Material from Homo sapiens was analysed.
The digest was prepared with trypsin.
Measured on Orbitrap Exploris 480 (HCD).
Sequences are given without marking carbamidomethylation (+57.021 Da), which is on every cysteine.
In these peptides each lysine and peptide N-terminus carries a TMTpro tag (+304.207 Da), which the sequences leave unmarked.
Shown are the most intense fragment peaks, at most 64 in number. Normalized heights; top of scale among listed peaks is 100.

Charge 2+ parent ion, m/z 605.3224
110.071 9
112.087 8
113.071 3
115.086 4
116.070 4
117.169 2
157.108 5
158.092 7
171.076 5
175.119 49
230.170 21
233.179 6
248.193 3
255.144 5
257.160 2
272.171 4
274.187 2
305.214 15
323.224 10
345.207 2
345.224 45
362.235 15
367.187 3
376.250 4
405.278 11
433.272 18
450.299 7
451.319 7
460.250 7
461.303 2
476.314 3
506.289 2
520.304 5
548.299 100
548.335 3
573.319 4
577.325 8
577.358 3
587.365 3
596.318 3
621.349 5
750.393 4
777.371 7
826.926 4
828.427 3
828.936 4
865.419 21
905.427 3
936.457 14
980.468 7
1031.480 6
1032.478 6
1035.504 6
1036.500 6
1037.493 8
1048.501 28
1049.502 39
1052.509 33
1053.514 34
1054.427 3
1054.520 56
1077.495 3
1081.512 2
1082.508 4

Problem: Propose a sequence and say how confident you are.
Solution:
- QSTEDAVR | confident

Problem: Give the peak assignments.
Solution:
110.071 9 ?
112.087 8 R-17 immonium
113.071 3 ?
115.086 4 ?
116.070 4 ?
117.169 2 ?
157.108 5 y1-18
158.092 7 y1-17
171.076 5 ?
175.119 49 y1
230.170 21 ?
233.179 6 ?
248.193 3 ?
255.144 5 ?
257.160 2 y2-17
272.171 4 ?
274.187 2 y2
305.214 15 tag ion
323.224 10 ?
345.207 2 ?
345.224 45 y3
362.235 15 ?
367.187 3 ?
376.250 4 ?
405.278 11 a1
433.272 18 b1
450.299 7 ?
451.319 7 ?
460.250 7 y4
461.303 2 ?
476.314 3 ?
506.289 2 ?
520.304 5 b2
548.299 100 ?
548.335 3 ?
573.319 4 ?
577.325 8 ?
577.358 3 ?
587.365 3 ?
596.318 3 parent-18^2+
621.349 5 b3
750.393 4 b4
777.371 7 y7
826.926 4 ?
828.427 3 ?
828.936 4 ?
865.419 21 b5
905.427 3 ?
936.457 14 b6
980.468 7 ?
1031.480 6 ?
1032.478 6 ?
1035.504 6 ?
1036.500 6 ?
1037.493 8 ?
1048.501 28 ?
1049.502 39 ?
1052.509 33 ?
1053.514 34 ?
1054.427 3 ?
1054.520 56 ?
1077.495 3 ?
1081.512 2 ?
1082.508 4 ?

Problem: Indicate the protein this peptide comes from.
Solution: Trafficking protein particle complex subunit 8 (TRAPPC8, Q9Y2L5), residues 1221 to 1228.